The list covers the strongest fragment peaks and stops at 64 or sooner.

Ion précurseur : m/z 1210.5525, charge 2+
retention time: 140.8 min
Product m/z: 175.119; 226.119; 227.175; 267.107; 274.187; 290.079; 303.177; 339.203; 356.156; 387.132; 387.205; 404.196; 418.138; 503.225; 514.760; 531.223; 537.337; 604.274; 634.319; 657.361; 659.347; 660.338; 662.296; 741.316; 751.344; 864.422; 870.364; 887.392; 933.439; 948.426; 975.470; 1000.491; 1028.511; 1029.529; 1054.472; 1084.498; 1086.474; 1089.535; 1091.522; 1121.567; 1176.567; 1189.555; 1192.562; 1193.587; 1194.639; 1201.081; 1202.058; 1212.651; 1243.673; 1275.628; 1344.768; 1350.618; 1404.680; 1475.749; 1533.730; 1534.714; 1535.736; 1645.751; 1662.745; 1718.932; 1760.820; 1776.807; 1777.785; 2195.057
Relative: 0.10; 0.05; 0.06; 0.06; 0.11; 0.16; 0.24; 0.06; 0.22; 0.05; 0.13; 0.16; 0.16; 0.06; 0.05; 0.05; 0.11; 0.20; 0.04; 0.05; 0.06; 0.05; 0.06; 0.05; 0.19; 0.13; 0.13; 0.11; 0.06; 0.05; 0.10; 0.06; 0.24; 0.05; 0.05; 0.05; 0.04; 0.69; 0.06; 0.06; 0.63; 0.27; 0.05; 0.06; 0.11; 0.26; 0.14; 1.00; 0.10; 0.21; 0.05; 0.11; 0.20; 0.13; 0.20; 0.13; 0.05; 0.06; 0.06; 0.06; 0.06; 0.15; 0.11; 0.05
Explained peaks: {"356.156": "y3", "503.225": "y4", "604.274": "y5", "751.344": "y6", "864.422": "y7", "1089.535": "y9", "1176.567": "y10", "1275.628": "y11", "1404.680": "y12", "1533.730": "y13", "1776.807": "y15", "227.175": "b2", "387.205": "b3", "887.392": "b7", "1645.751": "y14-17", "741.316": "b6-17", "870.364": "b7-17", "226.119": "internal PQ", "267.107": "internal HE", "290.079": "internal C(cam)E", "339.203": "internal PQL", "418.138": "internal C(cam)EQ", "531.223": "internal LC(cam)EQ"}
Sequences that fit:
#1 LLC(cam)EQNEEEVSPQLFTFHEA | 0.99
Modifications: carbamidomethylation on C3; Elemental formula: C106H158N26O37S; Bond coverage: 13 of 19; Precursor neutral mass: 2419.090 Da; Order not shown by the fragments: E4-Q5, N6-E7, P12-Q13, H18-A20

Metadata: Sample from Homo sapiens. Recorded for this sample: strain: K562; treatment: none (nuclear proteome); extract: nuclear extract, FASP digest; method: label-free, SAX fractionation; fraction: SAX pH 3. Fragmentation | HCD.